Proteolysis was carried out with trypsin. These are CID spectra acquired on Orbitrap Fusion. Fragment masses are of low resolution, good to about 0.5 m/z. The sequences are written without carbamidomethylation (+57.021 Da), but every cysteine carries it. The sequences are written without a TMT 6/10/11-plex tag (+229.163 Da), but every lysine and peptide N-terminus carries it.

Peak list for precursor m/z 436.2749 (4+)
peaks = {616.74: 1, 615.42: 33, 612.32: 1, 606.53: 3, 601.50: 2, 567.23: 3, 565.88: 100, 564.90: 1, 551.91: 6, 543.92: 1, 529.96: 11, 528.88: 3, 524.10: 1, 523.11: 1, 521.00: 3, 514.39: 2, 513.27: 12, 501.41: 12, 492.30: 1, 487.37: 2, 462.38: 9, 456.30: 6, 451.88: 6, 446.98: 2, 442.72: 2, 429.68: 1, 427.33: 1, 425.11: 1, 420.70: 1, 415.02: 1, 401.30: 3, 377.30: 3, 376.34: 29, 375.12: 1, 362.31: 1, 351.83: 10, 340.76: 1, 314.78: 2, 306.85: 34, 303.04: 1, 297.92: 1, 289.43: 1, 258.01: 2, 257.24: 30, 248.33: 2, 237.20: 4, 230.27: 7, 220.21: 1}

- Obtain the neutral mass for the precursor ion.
  It is 1741.070 Da, since (m/z − 1.00728) × 4 gives that value.

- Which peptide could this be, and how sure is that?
  KDVTVEVHK
Probability correct: 0.99
Runners-up: none in contention

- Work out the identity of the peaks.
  {"y1": 376.34, "y2": 513.27, "y2^2": 257.24, "y3^2": 306.85, "y7^2": 521.00, "b2^2": 351.83, "b3^2": 401.30, "b4^2": 451.88, "b5^2": 501.41, "b6^2": 565.88, "b7^2": 615.42, "y6-H2O^2": 462.38, "y1 13C": 377.30, "y2 13C": 514.39}

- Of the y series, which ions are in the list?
  y1, y2, y3 and y7.

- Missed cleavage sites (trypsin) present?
  1 missed: after K1.